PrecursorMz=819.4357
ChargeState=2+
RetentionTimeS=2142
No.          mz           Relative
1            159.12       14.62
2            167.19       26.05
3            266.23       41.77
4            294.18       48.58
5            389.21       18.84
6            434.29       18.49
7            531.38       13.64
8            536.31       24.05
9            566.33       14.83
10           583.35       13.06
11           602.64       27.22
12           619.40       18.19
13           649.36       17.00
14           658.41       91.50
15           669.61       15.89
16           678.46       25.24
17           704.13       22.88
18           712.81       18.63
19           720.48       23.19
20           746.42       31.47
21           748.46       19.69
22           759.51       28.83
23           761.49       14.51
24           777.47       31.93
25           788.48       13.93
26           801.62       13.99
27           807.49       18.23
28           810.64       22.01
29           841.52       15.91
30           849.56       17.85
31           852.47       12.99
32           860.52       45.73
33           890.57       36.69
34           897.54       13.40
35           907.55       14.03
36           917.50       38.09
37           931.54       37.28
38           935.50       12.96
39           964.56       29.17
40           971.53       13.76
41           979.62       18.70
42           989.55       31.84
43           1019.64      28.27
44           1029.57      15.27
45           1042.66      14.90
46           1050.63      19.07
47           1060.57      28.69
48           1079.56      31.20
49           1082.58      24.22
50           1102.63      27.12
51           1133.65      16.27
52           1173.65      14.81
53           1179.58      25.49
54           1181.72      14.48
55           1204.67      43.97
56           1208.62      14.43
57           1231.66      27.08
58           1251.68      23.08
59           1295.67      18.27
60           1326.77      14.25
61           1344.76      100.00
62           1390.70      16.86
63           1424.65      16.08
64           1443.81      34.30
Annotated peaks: 434.29 = y(3), 619.40 = y(5), 748.46 = y(6), 989.55 = y(9), 1102.63 = y(10), 1231.66 = y(11), 1344.76 = y(12), 1443.81 = y(13), 294.18 = b(2), 536.31 = b(4), 649.36 = b(5), 720.48 = b(6), 777.47 = b(7), 890.57 = b(8), 1019.64 = b(9), 1133.65 = b(10), 1204.67 = b(11), 1390.70 = b(12), 746.42 = b(13)++, 971.53 = y(9)-H2O, 1326.77 = y(12)-H2O, 759.51 = b(7)-H2O, 167.19 = a(1), 266.23 = a(2), 389.21 = b(3)-H2O or b(7)++, 810.64 = precursor-H2O++, 159.12 = imm W
Proposed peptide: H[Carbamidomethyl]VLELAGIENAWTK (confidence 65%) / [Carbamidomethyl]-HVLELAGIENAWTK (confidence 20%)
Positional isomers that this scan does not fully resolve.

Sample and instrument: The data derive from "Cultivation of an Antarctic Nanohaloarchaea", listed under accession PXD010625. The digesting enzyme was trypsin. The peptides were measured on Orbitrap Fusion Lumos. Expect fragment mass errors of up to 0.5 m/z.